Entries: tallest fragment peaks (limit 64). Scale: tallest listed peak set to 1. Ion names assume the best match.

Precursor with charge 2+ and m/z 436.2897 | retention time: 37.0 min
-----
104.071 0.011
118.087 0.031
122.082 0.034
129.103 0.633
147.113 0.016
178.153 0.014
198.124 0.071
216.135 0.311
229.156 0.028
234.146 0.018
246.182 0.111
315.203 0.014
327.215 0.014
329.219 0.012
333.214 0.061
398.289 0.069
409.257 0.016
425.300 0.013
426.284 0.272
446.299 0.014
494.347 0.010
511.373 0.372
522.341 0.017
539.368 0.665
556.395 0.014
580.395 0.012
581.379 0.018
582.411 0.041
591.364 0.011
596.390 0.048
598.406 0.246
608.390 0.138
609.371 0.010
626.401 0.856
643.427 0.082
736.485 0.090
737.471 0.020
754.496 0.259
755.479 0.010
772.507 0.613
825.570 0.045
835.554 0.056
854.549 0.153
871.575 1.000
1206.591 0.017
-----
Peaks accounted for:
118.09 → y1
229.16 → y2-NH3
246.18 → y2
315.20 → y3-H2O
327.22 → b3
329.22 → internal-ISK
333.21 → y3
398.29 → a4
409.26 → b4-NH3
426.28 → b4
446.30 → y4
511.37 → a5
522.34 → b5-NH3
539.37 → b5
598.41 → a6
608.39 → b6-H2O
609.37 → b6-NH3
626.40 → b6
736.49 → b7-H2O
737.47 → b7-NH3
754.50 → b7
871.58 → precursor
Suggested sequence: RLGVISKV, 99%
Modified residues: none
Precursor error: -0.3 ppm
Intensity explained: 66%
Bond coverage: 5 of 7
From protein: E3 ubiquitin-protein ligase HECTD1 (HECTD1, Q9ULT8)
Protein positions: 617-624
Taxon: Homo sapiens
Residues whose order the peaks leave open: R1-G3

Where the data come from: The sample originates from Homo sapiens. The peptides were analyzed without enzymatic digestion. The measurements were made on Orbitrap Fusion Lumos.